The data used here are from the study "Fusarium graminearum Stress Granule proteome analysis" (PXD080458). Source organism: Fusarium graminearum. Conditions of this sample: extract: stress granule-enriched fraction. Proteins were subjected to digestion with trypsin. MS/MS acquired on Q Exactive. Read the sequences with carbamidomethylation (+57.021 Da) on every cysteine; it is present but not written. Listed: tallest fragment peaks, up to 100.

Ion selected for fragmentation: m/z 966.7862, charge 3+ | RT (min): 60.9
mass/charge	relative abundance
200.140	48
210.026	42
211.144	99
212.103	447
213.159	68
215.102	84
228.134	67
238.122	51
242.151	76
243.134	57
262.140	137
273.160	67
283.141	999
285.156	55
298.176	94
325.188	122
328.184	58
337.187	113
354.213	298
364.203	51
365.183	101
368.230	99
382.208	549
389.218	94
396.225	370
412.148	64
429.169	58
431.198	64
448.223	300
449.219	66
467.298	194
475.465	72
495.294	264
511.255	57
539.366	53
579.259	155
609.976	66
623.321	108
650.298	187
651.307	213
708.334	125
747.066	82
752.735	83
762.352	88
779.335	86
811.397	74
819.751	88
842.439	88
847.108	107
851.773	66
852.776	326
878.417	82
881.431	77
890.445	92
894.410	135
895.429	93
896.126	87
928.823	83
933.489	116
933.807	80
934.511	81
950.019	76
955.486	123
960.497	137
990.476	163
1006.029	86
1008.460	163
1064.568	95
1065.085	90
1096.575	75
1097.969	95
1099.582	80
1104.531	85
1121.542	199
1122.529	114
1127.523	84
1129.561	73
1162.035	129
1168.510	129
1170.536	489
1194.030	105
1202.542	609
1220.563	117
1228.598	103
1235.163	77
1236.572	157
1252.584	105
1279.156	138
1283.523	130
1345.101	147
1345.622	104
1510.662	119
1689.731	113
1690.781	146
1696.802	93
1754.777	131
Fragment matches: 211.144 is b2, 262.140 is y2, 283.141 is int PNA, 285.156 is int NAV, 298.176 is int PIS, 325.188 is b3, 368.230 is a4, 382.208 is int PNAV, 396.225 is b4, 431.198 is y3-NH3, 448.223 is y3, 467.298 is a5, 495.294 is b5, 579.259 is y4, 650.298 is y5, 651.307 is int PISSEH, 779.335 is y6, 1168.510 is y9, 1170.536 is y20-CH4SO^2+, 1194.030 is y20-NH3^2+, 1202.542 is y20^2+, 1283.523 is y10, 1510.662 is y12
Call: IPNAVPISSEHGWNIDELM[+15.9949]EAMWDK, almost certain
Modified residues: oxidation on M19 | Mass error: +0.1 ppm | Matched intensity: 42% | Taxon: Gibberella zeae | Precursor neutral mass: 2897.337 Da | Stretches of unproven order: I1-P2, P6-W13, N14-I15, E17-M19, D24-K25